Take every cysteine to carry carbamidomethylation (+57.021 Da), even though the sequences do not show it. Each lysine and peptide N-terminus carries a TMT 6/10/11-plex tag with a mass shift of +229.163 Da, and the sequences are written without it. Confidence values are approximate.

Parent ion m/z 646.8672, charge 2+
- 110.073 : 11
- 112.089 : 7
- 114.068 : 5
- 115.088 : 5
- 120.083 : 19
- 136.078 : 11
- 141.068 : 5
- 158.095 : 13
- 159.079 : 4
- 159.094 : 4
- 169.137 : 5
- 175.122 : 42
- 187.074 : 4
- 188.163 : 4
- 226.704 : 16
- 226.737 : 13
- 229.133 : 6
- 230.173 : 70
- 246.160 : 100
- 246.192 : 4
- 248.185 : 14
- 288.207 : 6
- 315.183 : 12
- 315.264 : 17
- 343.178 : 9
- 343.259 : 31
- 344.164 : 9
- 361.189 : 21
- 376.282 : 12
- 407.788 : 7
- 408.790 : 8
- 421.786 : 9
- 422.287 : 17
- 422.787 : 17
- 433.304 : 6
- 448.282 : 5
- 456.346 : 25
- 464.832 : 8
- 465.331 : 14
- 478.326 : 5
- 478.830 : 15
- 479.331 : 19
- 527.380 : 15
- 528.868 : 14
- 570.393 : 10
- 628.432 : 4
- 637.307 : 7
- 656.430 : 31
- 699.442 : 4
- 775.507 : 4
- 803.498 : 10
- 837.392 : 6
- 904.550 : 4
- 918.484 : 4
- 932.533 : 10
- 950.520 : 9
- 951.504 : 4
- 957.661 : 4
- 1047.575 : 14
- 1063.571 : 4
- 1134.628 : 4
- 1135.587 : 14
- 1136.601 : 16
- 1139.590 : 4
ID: LLAEFEN[+0.9840]AR
Assignment confidence: confident
Other possibilities: none found
Mods: deamidation on N7
Molecular formula: C55[13C]4H94N13[15N]O18
Theoretical neutral mass: 1291.6975 Da
Cleavages seen: 8 of 8
Neutral mass: 1291.720 Da
Identified fragments:
immonium R-NH3: 112.089
immonium F: 120.083
y1-NH3: 158.095
N[+0.9840]A-CO internal: 159.079
y1: 175.122
N[+0.9840]A internal: 187.074
y2-NH3: 229.133
whole tag: 230.173
y2: 246.160
a1: 315.264
y3-H2O: 343.178
b1: 343.259
y3-NH3: 344.164
y3: 361.189
b2: 456.346
b3: 527.380
a4: 628.432
y5: 637.307
b4: 656.430
a5: 775.507
b5: 803.498
y7: 837.392
a6: 904.550
b6: 932.533
b7: 1047.575

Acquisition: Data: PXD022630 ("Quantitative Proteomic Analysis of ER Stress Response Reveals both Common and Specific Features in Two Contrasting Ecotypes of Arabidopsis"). Source species: Arabidopsis thaliana. Experimental condition: material: whole seedlings. The digest was prepared with trypsin. Setup: Q Exactive, HCD.